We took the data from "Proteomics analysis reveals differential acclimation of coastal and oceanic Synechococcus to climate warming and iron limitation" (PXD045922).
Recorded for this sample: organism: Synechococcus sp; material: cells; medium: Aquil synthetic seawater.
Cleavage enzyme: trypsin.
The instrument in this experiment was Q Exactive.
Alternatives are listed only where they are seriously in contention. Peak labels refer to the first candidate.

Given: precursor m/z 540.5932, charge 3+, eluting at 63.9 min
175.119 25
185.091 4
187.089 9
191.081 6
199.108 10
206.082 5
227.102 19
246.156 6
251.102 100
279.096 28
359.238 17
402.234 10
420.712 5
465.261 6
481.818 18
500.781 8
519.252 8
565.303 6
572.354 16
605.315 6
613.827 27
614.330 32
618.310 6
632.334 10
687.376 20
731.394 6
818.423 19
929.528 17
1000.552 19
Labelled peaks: 175.119 -> y1; 246.156 -> y2; 359.238 -> y3; 572.354 -> y5; 687.376 -> y6; 929.528 -> y8; 465.261 -> y8^2+; 1000.552 -> y9; 500.781 -> y9^2+; 565.303 -> y10^2+; 613.827 -> y11^2+; 279.096 -> b2; 605.315 -> y11-NH3^2+; 251.102 -> a2; 199.108 -> int PE-CO; 227.102 -> int PE; 614.330 -> y11^2+ iso1
Best candidate: DYDPEANKDNVLAR
Probability: 99%
Alternative assignments: n/a
Calculated monoisotopic mass: 1618.7587 Da
Precursor mass error: -0.6 ppm
Matched intensity: 78%
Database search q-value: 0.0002
Stretches of unproven order: D1-Y2, N7-K8, N10-V11